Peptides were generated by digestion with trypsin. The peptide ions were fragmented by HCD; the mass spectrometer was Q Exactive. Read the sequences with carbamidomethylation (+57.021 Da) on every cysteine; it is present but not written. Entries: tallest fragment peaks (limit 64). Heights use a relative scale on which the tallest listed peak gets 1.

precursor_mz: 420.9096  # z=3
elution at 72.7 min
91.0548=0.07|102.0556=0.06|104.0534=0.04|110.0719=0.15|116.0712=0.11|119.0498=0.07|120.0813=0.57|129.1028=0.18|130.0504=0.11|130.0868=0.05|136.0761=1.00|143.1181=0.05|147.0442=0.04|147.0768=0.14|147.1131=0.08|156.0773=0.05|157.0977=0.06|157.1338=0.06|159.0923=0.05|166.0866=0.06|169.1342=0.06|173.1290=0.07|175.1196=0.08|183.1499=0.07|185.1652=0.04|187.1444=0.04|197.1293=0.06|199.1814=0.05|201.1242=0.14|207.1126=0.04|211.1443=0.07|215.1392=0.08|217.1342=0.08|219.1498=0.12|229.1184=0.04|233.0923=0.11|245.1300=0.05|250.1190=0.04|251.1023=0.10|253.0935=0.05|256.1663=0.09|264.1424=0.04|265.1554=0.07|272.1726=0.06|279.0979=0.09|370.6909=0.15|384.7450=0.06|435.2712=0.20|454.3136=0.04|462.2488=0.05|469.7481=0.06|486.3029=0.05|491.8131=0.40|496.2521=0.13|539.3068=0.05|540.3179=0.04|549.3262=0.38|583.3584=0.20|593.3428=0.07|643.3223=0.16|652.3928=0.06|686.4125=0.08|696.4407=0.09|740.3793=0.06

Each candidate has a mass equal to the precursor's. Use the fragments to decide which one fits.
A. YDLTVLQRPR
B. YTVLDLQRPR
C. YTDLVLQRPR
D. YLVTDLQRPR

Answer: A, YDLTVLQRPR. Matched fragment ions of the b and y series: 7 for A, 3 for B, 4 for C and 3 for D.

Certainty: 0.99
Peak annotations:
136.0761: immonium Y
175.1196: y1
251.1023: a2
272.1726: y2
279.0979: b2
384.7450: y6++
435.2712: y7++
491.8131: y8++
539.3068: y4-NH3
540.3179: y9-H2O++
549.3262: y9++
652.3928: y5-NH3